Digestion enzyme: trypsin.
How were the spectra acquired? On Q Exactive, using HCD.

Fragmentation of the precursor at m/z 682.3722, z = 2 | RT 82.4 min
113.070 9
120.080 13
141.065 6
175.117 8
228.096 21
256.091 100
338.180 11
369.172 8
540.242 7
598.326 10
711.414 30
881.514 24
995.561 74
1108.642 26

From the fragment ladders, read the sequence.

For precursor m/z 682.3722 and charge 2+: neutral mass 1362.730 Da.

y-ion ladder, read starting at the C-terminus, from H2O plus a proton (19.018):
y1 175.117: +156.099 = R
y2 338.180: +163.063 = Y
y4 598.326: +260.146 = a mass that would fit F + L/I
y5 711.414: +113.088 = L/I
y7 881.514: +170.100 = a mass that would fit A + V, or G + L/I
y8 995.561: +114.047 = N
y9 1108.642: +113.081 = L/I
Delta (MH+ - last y): 255.10 = an unassigned stretch

b ladder, starting at 1.007 for a proton, read from the N-terminus:
b1 141.065: +140.058 = N with the terminal +26.02
b2 256.091: +115.026 = D
b3 369.172: +113.081 = L/I
b5 540.242: +171.070 = a mass that would fit G + N

The complement of y 881.514 lies 57.01 from b 540.242: G
The complement of y 711.414 lies 113.09 from b 540.242: L/I

The steps fix [+26.0157]-NDLNGLL<gap 260.146>YR, where a mass stands for residues that they leave open. Any L could be I.

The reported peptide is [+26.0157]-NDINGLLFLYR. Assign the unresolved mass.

FL weighs 260.152, for the gap of 260.146.
The peptide's calculated mass is 1362.730 Da.

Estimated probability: 0.90
Assignments: {"175.12": "y1", "338.18": "y2", "598.33": "y4", "711.41": "y5", "881.51": "y7", "995.56": "y8", "1108.64": "y9", "141.07": "b1", "256.09": "b2", "369.17": "b3", "540.24": "b5", "113.07": "a1", "228.10": "a2", "120.08": "imm. F"}